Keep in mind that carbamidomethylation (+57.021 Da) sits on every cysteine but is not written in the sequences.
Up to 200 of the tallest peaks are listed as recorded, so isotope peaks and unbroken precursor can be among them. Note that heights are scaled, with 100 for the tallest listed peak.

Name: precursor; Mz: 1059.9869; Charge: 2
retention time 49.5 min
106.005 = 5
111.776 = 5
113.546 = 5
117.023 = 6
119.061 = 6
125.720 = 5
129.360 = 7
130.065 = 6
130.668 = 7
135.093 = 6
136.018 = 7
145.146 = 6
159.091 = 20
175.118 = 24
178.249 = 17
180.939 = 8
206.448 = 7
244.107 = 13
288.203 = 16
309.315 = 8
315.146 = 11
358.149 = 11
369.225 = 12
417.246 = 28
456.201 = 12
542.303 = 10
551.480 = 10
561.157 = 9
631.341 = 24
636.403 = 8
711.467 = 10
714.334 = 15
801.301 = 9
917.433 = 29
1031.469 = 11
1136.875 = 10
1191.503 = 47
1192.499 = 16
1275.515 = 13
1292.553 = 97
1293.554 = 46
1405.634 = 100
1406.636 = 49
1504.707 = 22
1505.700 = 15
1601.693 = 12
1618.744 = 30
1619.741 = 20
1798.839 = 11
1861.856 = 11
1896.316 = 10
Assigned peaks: [(175.118, "y1 +R"), (288.203, "y2 +I"), (417.246, "y3 +E"), (631.341, "y5 +VD"), (917.433, "y8 +GND"), (1031.469, "y9 +N"), (1191.503, "y10 +C"), (1292.553, "y11 +T"), (1405.634, "y12 +L"), (1504.707, "y13 +V"), (1618.744, "y14 +N"), (1861.856, "y16 +GW"), (315.146, "b3 +AWG"), (714.334, "b6 +WNV"), (1275.515, "y11-NH3"), (244.107, "WG internal"), (358.149, "GWN internal"), (159.091, "imm W"), (1192.499, "y10 isotope"), (1293.554, "y11 isotope"), (1406.636, "y12 isotope"), (1505.700, "y13 isotope"), (1619.741, "y14 isotope")]
Potential peptides:
1. AWGWNVLTCNGNDVDEIR | 99%
Modified residues: only the fixed ones
Calculated mass: 2117.9589 Da
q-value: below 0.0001

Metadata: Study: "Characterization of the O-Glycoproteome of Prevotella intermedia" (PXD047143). The sample was taken from Prevotella intermedia ATCC 25611 = DSM 20706. Sample details: strain: ATCC 25611. Enzyme: trypsin. Measurements were performed with Orbitrap Fusion Lumos as the instrument.